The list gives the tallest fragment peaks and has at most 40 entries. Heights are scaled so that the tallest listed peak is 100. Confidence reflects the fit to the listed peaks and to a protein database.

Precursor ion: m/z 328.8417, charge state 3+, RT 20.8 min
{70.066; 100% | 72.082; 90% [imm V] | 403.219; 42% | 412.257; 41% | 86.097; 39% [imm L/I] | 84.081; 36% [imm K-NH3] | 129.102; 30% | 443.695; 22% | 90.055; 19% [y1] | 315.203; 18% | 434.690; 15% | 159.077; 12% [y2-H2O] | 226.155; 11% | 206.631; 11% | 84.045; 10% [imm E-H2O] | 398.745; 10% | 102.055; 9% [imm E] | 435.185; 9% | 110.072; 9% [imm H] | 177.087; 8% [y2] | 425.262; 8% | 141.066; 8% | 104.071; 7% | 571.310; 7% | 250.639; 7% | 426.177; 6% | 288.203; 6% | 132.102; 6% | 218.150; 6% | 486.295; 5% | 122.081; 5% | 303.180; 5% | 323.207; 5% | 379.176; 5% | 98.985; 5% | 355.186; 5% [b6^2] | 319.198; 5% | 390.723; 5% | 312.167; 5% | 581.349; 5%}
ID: KEHINSVSA
Reliability: strong
Elemental formula: C41H69N13O15; Monoisotopic mass: 983.5036 Da; Bonds covered: 3 of 8; From protein: Cytoplasmic dynein 1 heavy chain 1 (DYNC1H1, Q14204); Residues: 1498-1506; Taxon: Homo sapiens; Neutral mass: 983.503 Da; Order not fixed by the main ion series: K1-S6

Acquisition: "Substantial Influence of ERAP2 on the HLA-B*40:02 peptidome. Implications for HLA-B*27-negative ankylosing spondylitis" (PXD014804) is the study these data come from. Biological source: Homo sapiens. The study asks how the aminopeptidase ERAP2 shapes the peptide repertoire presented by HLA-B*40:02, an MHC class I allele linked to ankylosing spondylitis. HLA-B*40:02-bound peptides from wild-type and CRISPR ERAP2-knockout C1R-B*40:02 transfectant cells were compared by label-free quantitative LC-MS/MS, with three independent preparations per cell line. The sample: strain: HMy2.C1R transfected with HLA-B*40:02; material: B lymphoblastoid cells; extract: HLA class I-bound peptides (W6/32 immunoaffinity, acid elution). Protease treatment was omitted before the peptides were measured. Setup: Q Exactive, HCD.